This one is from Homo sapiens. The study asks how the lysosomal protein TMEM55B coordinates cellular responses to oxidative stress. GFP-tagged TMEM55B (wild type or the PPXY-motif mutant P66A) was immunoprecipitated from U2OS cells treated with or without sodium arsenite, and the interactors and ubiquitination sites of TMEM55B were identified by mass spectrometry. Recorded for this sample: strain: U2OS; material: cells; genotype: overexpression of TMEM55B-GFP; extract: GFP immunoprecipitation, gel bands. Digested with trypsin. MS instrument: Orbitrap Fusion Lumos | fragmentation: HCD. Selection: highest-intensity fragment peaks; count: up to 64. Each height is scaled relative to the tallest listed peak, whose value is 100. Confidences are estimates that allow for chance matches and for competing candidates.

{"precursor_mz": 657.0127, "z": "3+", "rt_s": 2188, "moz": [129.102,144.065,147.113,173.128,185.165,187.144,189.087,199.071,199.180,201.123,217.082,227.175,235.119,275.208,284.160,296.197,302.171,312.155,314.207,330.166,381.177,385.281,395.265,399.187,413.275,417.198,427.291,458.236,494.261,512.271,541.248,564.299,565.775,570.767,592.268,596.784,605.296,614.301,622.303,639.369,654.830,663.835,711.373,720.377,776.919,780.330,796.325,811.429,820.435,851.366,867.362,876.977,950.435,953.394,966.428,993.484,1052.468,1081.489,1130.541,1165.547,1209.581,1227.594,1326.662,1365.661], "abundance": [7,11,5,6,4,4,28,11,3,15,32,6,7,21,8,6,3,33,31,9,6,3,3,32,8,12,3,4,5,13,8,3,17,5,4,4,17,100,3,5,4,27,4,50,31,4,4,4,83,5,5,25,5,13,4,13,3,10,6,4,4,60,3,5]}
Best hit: DTLSILVPHGDKESSDKK
Reliability: 99%
Mods: none
Theoretical neutral mass: 1968.0164 Da
Mass error: -0.1 ppm
Intensity explained: 84%
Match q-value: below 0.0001
Protein match: Folliculin-interacting protein 1 (FNIP1, Q8TF40)
Observed mass: 1968.016 Da
Residues whose order the peaks leave open: D1-T2, G10-E13, S14-D16
Peak identities:
* 129.102 = y1-H2O
* 147.113 = y1
* 173.128 = int(LS-CO)
* 189.087 = a2
* 199.071 = b2-H2O
* 199.180 = int(IL-CO)
* 201.123 = int(LS)
* 217.082 = b2
* 227.175 = int(IL)
* 235.119 = int(PH)
* 275.208 = y2
* 296.197 = int(LSI-H2O)
* 302.171 = a3
* 312.155 = b3-H2O
* 314.207 = int(LSI)
* 330.166 = b3
* 399.187 = b4-H2O
* 413.275 = int(SILV)
* 417.198 = b4
* 427.291 = int(LSIL)
* 512.271 = b5-H2O
* 564.299 = y5
* 565.775 = y10^2+
* 605.296 = y11-H2O^2+
* 614.301 = y11^2+
* 654.830 = y12-H2O^2+
* 663.835 = y12^2+
* 711.373 = y13-H2O^2+
* 720.377 = y13^2+
* 776.919 = y14^2+
* 811.429 = y15-H2O^2+
* 820.435 = y15^2+
* 876.977 = y16^2+
* 993.484 = y9
* 1130.541 = y10
* 1209.581 = y11-H2O
* 1227.594 = y11
* 1326.662 = y12